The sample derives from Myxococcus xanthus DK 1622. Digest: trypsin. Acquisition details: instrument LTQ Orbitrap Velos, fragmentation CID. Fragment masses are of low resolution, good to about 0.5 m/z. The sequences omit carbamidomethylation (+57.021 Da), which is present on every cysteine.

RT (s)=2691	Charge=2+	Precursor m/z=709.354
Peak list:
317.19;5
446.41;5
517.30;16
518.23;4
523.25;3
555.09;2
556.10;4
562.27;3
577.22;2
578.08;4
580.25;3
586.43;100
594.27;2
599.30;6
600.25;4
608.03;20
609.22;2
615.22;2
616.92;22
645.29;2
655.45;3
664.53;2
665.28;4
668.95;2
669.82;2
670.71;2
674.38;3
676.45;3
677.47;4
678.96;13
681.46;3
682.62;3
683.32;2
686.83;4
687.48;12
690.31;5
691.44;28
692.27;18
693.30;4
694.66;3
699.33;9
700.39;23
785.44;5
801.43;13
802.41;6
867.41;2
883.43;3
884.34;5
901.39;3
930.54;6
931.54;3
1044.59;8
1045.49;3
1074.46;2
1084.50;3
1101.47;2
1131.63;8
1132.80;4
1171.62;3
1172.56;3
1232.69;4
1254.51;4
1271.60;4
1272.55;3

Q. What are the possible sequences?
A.
1. ANTSNENAVAEAVK	high, 99%

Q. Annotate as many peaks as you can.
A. 317.19 -> y3; 446.41 -> y4; 517.30 -> y5; 518.23 -> y5 13C; 599.30 -> b6-H2O; 608.03 -> y12-H2O++; 616.92 -> y12++; 687.48 -> y7; 700.39 -> precursor-H2O++; 785.44 -> b8-NH3; 801.43 -> y8; 802.41 -> b8; 883.43 -> b9-H2O; 884.34 -> b9-NH3; 901.39 -> b9; 930.54 -> y9; 931.54 -> y9 13C; 1044.59 -> y10; 1045.49 -> y10 13C; 1084.50 -> b11-NH3; 1101.47 -> b11; 1131.63 -> y11; 1132.80 -> y11 13C; 1172.56 -> b12; 1232.69 -> y12; 1254.51 -> b13-NH3; 1271.60 -> b13; 1272.55 -> b13 13C

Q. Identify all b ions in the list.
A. b8, b9, b11, b12 and b13.

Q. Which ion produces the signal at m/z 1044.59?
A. The annotation at m/z 1044.59 is y10, which stands for the last 10 residues (NENAVAEAVK), charge 1+.

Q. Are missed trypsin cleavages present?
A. None present.

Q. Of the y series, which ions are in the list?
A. y3, y4, y5, y7, y8, y9, y10, y11 and y12.